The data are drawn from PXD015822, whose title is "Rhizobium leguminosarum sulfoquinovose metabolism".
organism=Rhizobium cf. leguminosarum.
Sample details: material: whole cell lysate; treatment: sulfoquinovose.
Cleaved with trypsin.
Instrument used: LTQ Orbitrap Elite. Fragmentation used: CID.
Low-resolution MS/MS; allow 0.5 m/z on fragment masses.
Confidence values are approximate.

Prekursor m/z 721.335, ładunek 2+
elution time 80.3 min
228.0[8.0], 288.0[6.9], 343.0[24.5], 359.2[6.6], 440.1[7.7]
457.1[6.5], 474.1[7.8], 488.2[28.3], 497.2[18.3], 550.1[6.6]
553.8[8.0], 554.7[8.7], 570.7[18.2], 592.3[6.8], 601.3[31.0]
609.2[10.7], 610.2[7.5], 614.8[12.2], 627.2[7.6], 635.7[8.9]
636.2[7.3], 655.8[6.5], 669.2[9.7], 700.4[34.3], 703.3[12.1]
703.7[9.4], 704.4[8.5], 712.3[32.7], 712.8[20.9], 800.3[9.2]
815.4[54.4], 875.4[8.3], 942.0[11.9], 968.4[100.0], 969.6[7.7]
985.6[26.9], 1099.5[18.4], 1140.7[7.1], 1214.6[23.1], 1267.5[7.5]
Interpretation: NLDMPAMTM[Oxidation]VFR
Estimated probability: 60%
Not ruled out: NLDMPAM[Oxidation]TMVFR (prob. 35%)
Neutral mass: 1440.655 Da
Fragment annotation for the leading candidate:
228.0[8.0] (b2), 288.0[6.9] (unknown), 343.0[24.5] (b3), 359.2[6.6] (unknown), 440.1[7.7] (unknown)
457.1[6.5] (b4-NH3), 474.1[7.8] (b4), 488.2[28.3] (unknown), 497.2[18.3] (unknown), 550.1[6.6] (unknown)
553.8[8.0] (unknown), 554.7[8.7] (unknown), 570.7[18.2] (unknown), 592.3[6.8] (unknown), 601.3[31.0] (unknown)
609.2[10.7] (unknown), 610.2[7.5] (unknown), 614.8[12.2] (unknown), 627.2[7.6] (unknown), 635.7[8.9] (unknown)
636.2[7.3] (unknown), 655.8[6.5] (unknown), 669.2[9.7] (y5), 700.4[34.3] (unknown), 703.3[12.1] (unknown)
703.7[9.4] (unknown), 704.4[8.5] (unknown), 712.3[32.7] (parent-H2O++), 712.8[20.9] (unknown), 800.3[9.2] (y6)
815.4[54.4] (unknown), 875.4[8.3] (unknown), 942.0[11.9] (unknown), 968.4[100.0] (y8), 969.6[7.7] (y8 isotope)
985.6[26.9] (unknown), 1099.5[18.4] (y9), 1140.7[7.1] (unknown), 1214.6[23.1] (y10), 1267.5[7.5] (b11)